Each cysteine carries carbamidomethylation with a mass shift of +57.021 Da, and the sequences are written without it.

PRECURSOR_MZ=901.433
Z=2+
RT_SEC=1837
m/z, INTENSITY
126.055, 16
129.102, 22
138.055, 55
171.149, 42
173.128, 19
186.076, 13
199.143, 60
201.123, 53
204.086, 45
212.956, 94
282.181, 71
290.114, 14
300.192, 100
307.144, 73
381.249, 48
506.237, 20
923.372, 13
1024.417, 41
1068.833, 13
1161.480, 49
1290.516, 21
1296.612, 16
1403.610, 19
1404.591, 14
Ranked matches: no reliable match
Neutral mass: 1800.851 Da

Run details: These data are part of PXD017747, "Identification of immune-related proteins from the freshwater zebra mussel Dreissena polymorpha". The origin of the sample is Dreissena polymorpha. The protease here was trypsin. The instrument used was Q Exactive HF.